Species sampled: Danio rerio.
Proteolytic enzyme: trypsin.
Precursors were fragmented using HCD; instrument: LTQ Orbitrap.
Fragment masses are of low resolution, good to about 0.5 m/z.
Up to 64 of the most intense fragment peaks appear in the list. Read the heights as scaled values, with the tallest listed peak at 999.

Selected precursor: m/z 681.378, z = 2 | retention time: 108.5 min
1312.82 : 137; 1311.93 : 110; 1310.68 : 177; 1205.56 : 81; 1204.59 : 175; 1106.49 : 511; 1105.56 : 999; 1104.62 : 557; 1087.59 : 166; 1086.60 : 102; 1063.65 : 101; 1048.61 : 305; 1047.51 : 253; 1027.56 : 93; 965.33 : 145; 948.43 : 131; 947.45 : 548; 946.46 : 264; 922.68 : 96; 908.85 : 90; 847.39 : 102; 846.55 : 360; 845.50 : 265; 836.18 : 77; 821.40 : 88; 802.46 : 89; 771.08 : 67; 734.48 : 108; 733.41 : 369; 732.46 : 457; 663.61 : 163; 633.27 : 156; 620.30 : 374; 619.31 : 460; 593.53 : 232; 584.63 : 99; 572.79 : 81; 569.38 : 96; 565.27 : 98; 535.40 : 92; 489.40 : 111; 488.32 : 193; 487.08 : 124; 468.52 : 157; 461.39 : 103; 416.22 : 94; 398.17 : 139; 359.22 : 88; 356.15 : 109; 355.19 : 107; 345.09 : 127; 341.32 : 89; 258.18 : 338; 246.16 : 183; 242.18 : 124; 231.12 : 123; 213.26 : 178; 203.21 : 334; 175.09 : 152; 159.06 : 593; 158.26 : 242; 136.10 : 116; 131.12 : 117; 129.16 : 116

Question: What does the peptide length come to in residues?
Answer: 13 residues in total.

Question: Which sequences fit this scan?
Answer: {"SAVGTTLLMELAR": 0.99}

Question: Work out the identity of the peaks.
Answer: 175.09 = y1, 246.16 = y2, 359.22 = y3, 488.32 = y4, 619.31 = y5, 732.46 = y6, 845.50 = y7, 946.46 = y8, 1047.51 = y9, 1104.62 = y10, 159.06 = b2, 258.18 = b3, 416.22 = b5, 341.32 = y3-H2O, 1086.60 = y10-H2O, 1087.59 = y10-NH3, 398.17 = b5-H2O, 131.12 = a2

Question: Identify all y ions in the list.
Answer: y1, y2, y3, y4, y5, y6, y7, y8, y9 and y10.

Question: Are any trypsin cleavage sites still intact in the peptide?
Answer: None.

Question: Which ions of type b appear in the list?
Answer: b2, b3 and b5.

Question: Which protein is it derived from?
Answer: Transferrin receptor protein 1 (tfr1b, A0AB32TIL0), residues 425 to 437.